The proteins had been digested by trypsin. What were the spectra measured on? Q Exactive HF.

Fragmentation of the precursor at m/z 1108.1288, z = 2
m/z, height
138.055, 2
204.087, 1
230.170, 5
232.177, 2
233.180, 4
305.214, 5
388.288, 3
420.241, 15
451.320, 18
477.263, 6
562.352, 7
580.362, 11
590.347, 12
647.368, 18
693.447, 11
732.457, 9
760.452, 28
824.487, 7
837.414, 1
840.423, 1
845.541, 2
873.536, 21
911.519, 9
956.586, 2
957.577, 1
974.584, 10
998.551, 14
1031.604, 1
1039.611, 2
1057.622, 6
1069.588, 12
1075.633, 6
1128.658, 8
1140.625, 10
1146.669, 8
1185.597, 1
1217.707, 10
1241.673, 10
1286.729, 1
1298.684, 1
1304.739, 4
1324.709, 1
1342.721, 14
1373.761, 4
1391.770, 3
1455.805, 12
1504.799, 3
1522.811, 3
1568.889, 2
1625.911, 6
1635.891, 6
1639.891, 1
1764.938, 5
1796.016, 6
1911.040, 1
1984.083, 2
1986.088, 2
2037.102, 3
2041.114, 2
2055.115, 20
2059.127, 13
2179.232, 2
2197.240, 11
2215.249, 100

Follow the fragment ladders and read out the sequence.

The precursor ion (m/z 1108.1288, charge 2+) has a neutral mass of 2214.243 Da.

Starting from water plus a proton (19.018), the y series reads from the C-terminus:
y1 451.320: +432.302 = K(+304.21)
y2 580.362: +129.042 = E
y3 693.447: +113.085 = L/I
y4 824.487: +131.040 = M
y5 911.519: +87.032 = S
y6 998.551: +87.032 = S
y7 1069.588: +71.037 = A
y8 1140.625: +71.037 = A
y9 1241.673: +101.048 = T
y10 1342.721: +101.048 = T
y11 1455.805: +113.084 = L/I
y12 1568.889: +113.084 = L/I
y13 1625.911: +57.022 = G
y15 1796.016: +170.105 = a gap, perhaps A + V, or G + L/I
The last y ion falls 419.23 short of MH+, which corresponds to D with the terminal +304.21

With a proton (1.007) as the starting point, the b ladder from the N-terminus reads:
b1 420.241: +419.234 = D with the terminal +304.21
b2 477.263: +57.022 = G
b3 590.347: +113.084 = L/I
b4 647.368: +57.021 = G
b5 760.452: +113.084 = L/I
b6 873.536: +113.084 = L/I
b7 974.584: +101.048 = T
b8 1075.633: +101.049 = T
b9 1146.669: +71.036 = A
b10 1217.707: +71.038 = A
b11 1304.739: +87.032 = S
b12 1391.770: +87.031 = S
b13 1522.811: +131.041 = M
b14 1635.891: +113.080 = L/I
b15 1764.938: +129.047 = E
Whole peptide (MH+, less water) minus the last b ion: 432.30 = K(+304.21)

Assigned peptide (+304.21)-DGLGILTTAASSMLEK(+304.21), theoretical mass 2214.243 Da. The mass differences alone cannot distinguish L from I.

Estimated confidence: 99%
Assigned peaks: tag ion (305.21) | b1 (420.24) | y1 (451.32) | b2 (477.26) | a3 (562.35) | y2 (580.36) | b3 (590.35) | b4 (647.37) | y3 (693.45) | a5 (732.46) | b5 (760.45) | y4 (824.49) | a6 (845.54) | b6 (873.54) | y5 (911.52) | b7 (974.58) | y6 (998.55) | b8-H2O (1057.62) | y7 (1069.59) | b8 (1075.63) | b9-H2O (1128.66) | y8 (1140.63) | b9 (1146.67) | b10 (1217.71) | y9 (1241.67) | b11-H2O (1286.73) | b11 (1304.74) | y10-H2O (1324.71) | y10 (1342.72) | b12-H2O (1373.76) | b12 (1391.77) | y11 (1455.81) | b13-H2O (1504.80) | b13 (1522.81) | y12 (1568.89) | y13 (1625.91) | b14 (1635.89) | b15 (1764.94) | y15 (1796.02) | precursor (2215.25)